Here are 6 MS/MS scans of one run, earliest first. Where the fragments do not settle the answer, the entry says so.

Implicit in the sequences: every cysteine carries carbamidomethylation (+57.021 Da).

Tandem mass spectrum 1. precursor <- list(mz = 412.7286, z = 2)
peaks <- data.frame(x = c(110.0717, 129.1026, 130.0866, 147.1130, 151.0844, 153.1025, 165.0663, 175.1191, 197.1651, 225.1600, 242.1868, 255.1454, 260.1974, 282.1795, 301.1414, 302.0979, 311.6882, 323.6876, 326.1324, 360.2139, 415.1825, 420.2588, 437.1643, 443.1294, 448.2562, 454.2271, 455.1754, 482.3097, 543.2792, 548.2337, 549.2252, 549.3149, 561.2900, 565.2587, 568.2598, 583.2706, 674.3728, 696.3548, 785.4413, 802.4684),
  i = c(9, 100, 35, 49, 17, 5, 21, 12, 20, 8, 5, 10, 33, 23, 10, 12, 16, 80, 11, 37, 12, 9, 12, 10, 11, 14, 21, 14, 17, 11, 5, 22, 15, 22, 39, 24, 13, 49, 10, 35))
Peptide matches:
- KLEGDLK with a sodium ion in place of a proton (+21.982 Da) (unlocalised) (confidence 90%)
Ion assignments:
mz,ion
147.1130,y1
260.1974,y2
454.2271,y4
583.2706,y5
696.3548,y6
242.1868,b2
565.2587,b5
129.1026,y1-H2O
130.0866,y1-NH3
225.1600,b2-NH3
548.2337,b5-NH3
437.1643,int(LEGD(na))

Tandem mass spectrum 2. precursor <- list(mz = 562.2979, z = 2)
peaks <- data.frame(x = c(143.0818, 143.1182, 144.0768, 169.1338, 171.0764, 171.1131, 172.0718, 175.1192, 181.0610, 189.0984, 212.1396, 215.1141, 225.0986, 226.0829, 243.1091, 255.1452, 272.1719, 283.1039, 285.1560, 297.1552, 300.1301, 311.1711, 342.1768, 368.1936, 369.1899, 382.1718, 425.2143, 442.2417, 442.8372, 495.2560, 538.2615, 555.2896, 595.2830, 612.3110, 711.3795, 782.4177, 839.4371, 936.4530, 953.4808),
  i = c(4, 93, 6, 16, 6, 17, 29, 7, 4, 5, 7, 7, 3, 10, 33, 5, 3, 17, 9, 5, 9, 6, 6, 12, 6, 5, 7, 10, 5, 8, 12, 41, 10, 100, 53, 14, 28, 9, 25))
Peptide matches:
- GINGAVGP(ox)P(ox)GPR (confidence 75%)
Ion assignments:
mz,ion
175.1192,y1
272.1719,y2
442.2417,y4
555.2896,y5
612.3110,y6
711.3795,y7
782.4177,y8
839.4371,y9
953.4808,y10
171.1131,b2
285.1560,b3
342.1768,b4
255.1452,y2-NH3
425.2143,y4-NH3
538.2615,y5-NH3
595.2830,y6-NH3
936.4530,y10-NH3
495.2560,b6-NH3
143.1182,a2
143.0818,int(GP(ox)-CO)
144.0768,int(NG-CO)
171.0764,int(GP(ox))
172.0718,int(NG)
243.1091,int(NGA)

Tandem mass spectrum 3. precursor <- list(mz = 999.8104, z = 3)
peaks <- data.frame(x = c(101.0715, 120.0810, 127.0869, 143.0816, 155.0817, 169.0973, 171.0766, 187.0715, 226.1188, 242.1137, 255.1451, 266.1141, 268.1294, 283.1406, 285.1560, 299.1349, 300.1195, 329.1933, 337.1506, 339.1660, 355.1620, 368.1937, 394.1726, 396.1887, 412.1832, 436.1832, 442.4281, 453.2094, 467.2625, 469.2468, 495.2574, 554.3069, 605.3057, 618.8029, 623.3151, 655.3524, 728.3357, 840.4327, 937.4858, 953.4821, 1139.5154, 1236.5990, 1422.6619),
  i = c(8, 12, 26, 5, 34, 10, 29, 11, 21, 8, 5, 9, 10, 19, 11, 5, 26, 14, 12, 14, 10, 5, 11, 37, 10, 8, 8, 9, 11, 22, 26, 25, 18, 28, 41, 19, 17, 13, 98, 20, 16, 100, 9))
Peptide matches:
- GPP(ox)GAVGAP(ox)GPQGFQGPAGEP(ox)GEPGQTGPAGPR (confidence 30%)
Ion assignments:
mz,ion
329.1933,y3
554.3069,y6
655.3524,y7
840.4327,y9
937.4858,y10
469.2468,y10++
1236.5990,y13
618.8029,y13++
1422.6619,y15
155.0817,b2
268.1294,b3
396.1887,b5
495.2574,b6
623.3151,b8
255.1451,y2-NH3
605.3057,b8-H2O
127.0869,a2
368.1937,a5
467.2625,a6
143.0816,int(P(ox)G-CO)
169.0973,int(PA)
171.0766,int(P(ox)G)
187.0715,int(GE)
226.1188,int(PQ)
242.1137,int(P(ox)GA)
283.1406,int(GPQ)
285.1560,int(GAVG)
299.1349,int(GAP(ox)G)
300.1195,int(GEP(ox))
339.1660,int(PP(ox)GA)
355.1620,int(PAGE)
412.1832,int(EPGQ)
453.2094,int(P(ox)GPQG)
101.0715,Imm-Q
120.0810,Imm-F

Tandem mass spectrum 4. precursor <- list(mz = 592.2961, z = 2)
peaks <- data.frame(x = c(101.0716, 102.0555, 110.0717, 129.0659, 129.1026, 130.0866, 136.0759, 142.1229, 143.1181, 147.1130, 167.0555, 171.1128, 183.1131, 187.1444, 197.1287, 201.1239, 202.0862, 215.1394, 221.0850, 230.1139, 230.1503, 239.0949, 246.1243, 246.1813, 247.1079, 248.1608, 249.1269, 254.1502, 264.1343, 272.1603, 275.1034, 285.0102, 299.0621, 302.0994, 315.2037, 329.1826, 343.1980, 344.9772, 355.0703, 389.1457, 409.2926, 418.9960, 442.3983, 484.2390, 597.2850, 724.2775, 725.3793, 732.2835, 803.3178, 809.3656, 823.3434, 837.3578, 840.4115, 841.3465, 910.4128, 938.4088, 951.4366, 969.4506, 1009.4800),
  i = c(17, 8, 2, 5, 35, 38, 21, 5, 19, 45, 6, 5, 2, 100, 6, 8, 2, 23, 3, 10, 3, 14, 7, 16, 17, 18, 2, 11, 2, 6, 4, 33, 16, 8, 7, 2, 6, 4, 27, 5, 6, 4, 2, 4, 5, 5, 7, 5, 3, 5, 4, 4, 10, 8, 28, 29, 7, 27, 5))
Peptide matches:
- TLEDQLSEVK with a sodium ion in place of a proton (+21.982 Da); the site is not settled (confidence 90%)
Ion assignments:
mz,ion
147.1130,y1
246.1813,y2
484.2390,y4
725.3793,y6
840.4115,y7
969.4506,y8
215.1394,b2
938.4088,b8
129.1026,y1-H2O
130.0866,y1-NH3
951.4366,y8-H2O
197.1287,b2-H2O
187.1444,a2
910.4128,a8
183.1131,int(LS-H2O)
201.1239,int(LS)
329.1826,int(QLS)
101.0716,Imm-Q
102.0555,Imm-E

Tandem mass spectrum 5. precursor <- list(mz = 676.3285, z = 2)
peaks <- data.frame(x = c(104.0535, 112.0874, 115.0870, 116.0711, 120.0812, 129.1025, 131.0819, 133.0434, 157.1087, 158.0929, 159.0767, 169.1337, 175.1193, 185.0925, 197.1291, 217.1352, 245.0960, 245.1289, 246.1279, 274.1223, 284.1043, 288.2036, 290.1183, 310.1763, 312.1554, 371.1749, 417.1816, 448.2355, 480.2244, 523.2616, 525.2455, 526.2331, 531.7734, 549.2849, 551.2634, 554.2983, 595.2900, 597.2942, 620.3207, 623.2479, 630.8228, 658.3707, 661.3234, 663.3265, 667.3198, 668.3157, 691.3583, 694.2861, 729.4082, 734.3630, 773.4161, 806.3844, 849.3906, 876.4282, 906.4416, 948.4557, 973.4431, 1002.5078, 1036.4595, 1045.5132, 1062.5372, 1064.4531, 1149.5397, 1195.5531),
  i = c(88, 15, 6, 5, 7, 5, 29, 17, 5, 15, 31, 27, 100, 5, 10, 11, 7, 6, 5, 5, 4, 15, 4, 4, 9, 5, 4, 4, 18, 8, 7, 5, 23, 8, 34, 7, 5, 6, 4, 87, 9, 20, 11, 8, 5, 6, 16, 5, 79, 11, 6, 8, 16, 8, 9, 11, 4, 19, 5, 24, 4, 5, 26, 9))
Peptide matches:
- SAMPVDAPLCLR, carrying a sodium ion in place of a proton (+21.982 Da) at an undetermined site (confidence 90%)
Ion assignments:
mz,ion
175.1193,y1
288.2036,y2
448.2355,y3
658.3707,y5
729.4082,y6
1062.5372,y9
531.7734,y9++
597.2942,y10++
159.0767,b2
290.1183,b3
623.2479,b6
694.2861,b7
1064.4531,b10
157.1087,y1-H2O
158.0929,y1-NH3
849.3906,y7-NH3
948.4557,y8-NH3
1045.5132,y9-NH3
523.2616,y9-NH3++
131.0819,a2
1036.4595,a10
667.3198,precursor-H2O++
169.1337,int(PV-CO)
197.1291,int(PV)
246.1279,int(LC-CO)
274.1223,int(LC)
371.1749,int(PLC)
104.0535,Imm-M
112.0874,Imm-R-NH3
133.0434,Imm-C(cam)

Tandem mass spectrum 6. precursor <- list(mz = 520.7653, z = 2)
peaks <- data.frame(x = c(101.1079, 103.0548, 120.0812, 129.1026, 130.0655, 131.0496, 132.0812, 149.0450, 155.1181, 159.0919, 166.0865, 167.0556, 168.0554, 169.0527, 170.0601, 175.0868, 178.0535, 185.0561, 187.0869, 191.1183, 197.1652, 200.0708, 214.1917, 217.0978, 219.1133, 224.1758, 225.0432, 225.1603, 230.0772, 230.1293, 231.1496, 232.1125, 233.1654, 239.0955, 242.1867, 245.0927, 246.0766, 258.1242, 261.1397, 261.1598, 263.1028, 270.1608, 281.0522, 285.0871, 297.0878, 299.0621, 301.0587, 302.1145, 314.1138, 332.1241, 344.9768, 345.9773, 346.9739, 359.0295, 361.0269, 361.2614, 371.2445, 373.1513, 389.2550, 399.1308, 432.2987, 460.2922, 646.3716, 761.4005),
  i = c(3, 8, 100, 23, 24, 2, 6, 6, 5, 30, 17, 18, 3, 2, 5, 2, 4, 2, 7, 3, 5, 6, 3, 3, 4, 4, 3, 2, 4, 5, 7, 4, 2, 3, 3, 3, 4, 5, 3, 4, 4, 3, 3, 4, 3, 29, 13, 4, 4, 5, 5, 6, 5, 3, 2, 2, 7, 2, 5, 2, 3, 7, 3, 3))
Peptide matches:
- KLFAWDNF (confidence 85%)
Theoretical neutral mass: 1039.5127 Da | Backbone bonds with an ion: 6 of 7
Ion assignments:
mz,ion
166.0865,y1
242.1867,b2
389.2550,b3
460.2922,b4
646.3716,b5
761.4005,b6
263.1028,y2-NH3
224.1758,b2-H2O
225.1603,b2-NH3
371.2445,b3-H2O
101.1079,a1
214.1917,a2
361.2614,a3
432.2987,a4
191.1183,int(FA-CO)
219.1133,int(FA)
230.0772,int(DN)
230.1293,int(AW-CO)
233.1654,int(LF-CO)
258.1242,int(AW)
261.1598,int(LF)
302.1145,int(WD)
373.1513,int(AWD)
120.0812,Imm-F
159.0919,Imm-W

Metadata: Sample from Mus musculus. Sample details: material: plantaris tendon; genotype: scleraxis mutant; treatment: mechanical overload; time: 7 days overload; extract: 4 M guanidine-HCl soluble fraction. The digest was prepared with trypsin. Tandem mass spectra were obtained on Q Exactive.